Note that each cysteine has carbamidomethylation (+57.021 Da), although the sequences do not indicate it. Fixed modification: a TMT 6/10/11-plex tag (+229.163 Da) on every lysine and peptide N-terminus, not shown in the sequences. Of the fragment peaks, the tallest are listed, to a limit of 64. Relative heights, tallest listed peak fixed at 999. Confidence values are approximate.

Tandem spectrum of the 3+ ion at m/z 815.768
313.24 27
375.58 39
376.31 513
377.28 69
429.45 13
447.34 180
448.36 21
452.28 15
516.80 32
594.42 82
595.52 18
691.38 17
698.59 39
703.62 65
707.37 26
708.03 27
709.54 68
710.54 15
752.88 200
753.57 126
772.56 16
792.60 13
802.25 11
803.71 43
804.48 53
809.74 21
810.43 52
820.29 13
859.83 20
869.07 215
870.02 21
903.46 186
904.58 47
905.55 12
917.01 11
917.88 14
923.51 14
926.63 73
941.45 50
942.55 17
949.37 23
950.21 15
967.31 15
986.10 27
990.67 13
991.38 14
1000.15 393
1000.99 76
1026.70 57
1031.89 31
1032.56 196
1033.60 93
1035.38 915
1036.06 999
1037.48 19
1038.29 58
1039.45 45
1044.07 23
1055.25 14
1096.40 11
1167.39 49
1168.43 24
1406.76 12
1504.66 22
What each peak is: 376.31 (y1 +K) | 447.34 (y2 +A) | 594.42 (y3 +F) | 709.54 (y4 +D) | 810.43 (y5 +T) | 941.45 (y6 +M) | 707.37 (y10^2) | 804.48 (b6) | 903.46 (b7 +V) | 1032.56 (b8 +E) | 516.80 (b8^2) | 703.62 (b11^2 +PEF) | 752.88 (b12^2 +V) | 926.63 (b15^2 +MTD) | 1000.15 (b16^2 +F) | 1035.38 (b17^2 +A) | 1026.70 (b17-18^2) | 869.07 (b14^2 or y13-18^2) | 377.28 (y1 M+1) | 448.36 (y2 M+1) | 595.52 (y3 M+1) | 710.54 (y4 M+1) | 904.58 (b7 M+1) | 942.55 (y6 M+1) | 1033.60 (b8 M+1)
Proposed sequence: SISSSLVEPEFVMTDFAK (99%)
Modifications: only the fixed ones | Molecular formula: C105[13C]8H179N21[15N]2O34S | Calculated monoisotopic mass: 2444.2915 Da | Matched intensity: 64% | Backbone bonds with an ion: 10 of 17 | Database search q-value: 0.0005 | Species: Sparus aurata

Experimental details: Sample origin: Sparus aurata. Protease used: trypsin. How were the ions fragmented? By CID. Fragment masses are of low resolution, good to about 0.5 m/z.